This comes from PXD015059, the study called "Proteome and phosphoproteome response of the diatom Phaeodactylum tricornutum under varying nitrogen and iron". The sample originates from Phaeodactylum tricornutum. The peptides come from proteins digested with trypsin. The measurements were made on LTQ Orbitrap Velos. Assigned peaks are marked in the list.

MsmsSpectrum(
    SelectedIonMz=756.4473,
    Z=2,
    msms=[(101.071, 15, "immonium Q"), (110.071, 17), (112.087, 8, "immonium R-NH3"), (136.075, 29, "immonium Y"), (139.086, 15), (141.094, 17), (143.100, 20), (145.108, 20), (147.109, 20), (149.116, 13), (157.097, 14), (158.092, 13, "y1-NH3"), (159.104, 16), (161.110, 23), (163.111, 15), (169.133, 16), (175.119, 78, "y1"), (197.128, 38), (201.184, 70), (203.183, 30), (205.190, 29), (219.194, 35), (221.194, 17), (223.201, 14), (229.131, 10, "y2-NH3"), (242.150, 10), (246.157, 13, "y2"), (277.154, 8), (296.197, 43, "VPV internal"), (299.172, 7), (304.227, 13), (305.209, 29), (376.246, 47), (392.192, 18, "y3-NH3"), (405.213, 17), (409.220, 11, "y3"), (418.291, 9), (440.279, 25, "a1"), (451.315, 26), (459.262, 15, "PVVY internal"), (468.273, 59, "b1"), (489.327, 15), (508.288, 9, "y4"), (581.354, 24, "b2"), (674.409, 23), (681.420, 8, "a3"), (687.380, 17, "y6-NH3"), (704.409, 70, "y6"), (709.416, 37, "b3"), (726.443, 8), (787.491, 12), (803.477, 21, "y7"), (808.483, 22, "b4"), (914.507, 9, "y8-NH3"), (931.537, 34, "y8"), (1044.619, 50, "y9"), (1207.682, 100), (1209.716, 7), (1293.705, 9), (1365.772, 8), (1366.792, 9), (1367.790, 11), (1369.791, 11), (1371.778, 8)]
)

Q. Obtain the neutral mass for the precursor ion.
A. 1510.880 Da, which is the difference m/z − 1.00728 multiplied by 2.

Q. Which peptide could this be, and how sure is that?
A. [+304.2054]-YLQVPVVYAR [99%]

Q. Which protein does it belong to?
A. Phosphoribosyltransferase domain-containing protein (PTTT1_LOCUS8408, A0A8J9S089), residues 664 to 673.

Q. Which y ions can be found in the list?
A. y1, y2, y3, y4, y6, y7, y8 and y9.

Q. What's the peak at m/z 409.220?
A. The ion observed at m/z 409.220 is y3. It represents the last 3 residues (YAR), charge 1+.